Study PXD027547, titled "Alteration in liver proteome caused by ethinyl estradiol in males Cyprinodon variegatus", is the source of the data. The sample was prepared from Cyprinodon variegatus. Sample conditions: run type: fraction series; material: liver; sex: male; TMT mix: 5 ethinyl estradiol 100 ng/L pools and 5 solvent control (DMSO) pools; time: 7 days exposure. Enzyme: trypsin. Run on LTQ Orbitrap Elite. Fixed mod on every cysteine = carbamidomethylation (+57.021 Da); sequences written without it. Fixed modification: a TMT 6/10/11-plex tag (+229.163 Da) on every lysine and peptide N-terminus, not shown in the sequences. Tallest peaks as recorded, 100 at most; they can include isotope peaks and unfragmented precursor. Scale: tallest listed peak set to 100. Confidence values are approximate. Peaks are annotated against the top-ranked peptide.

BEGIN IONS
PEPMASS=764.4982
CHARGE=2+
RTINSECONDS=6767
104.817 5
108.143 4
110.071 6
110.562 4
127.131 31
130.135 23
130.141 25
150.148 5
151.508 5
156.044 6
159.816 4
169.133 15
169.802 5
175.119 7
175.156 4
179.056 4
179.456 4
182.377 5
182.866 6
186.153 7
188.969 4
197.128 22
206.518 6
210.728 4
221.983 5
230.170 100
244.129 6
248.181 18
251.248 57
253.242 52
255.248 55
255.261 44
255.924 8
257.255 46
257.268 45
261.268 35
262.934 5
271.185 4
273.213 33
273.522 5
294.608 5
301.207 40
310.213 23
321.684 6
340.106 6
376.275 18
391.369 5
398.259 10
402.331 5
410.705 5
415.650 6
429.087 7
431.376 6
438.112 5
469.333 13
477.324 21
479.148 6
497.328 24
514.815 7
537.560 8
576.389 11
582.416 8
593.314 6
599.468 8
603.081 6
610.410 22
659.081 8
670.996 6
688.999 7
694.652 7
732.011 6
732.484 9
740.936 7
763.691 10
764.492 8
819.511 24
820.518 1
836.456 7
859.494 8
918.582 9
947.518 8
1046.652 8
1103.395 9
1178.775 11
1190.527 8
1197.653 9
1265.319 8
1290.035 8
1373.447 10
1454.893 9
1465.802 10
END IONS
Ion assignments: 376.275: y1, 477.324: y2, 576.389: y3, 732.484: y5, 819.511: y6, 918.582: y7, 301.207: b1, 398.259: b2, 497.328: b3, 610.410: b4, 273.213: a1, 469.333: a3, 582.416: a4, 764.492: prec 2+, 244.129: internal VSG, 310.213: internal PVI, 230.170: cleaved tag, 127.131: reporter, 130.135: reporter, 130.141: reporter, 820.518: y6 isotope
Assignment: APVIVSGVVTK, 99%
PTMs: only the fixed ones
Chemical formula: C65[13C]8H128N14[15N]2O18
Bonds covered: 9 of 10
Protein: Death-associated protein (A0A3Q2CCU6)
Position in protein: 56-66
Taxon: Cyprinodon variegatus
Observed mass: 1526.982 Da
Order not fixed by the main ion series: G7-V8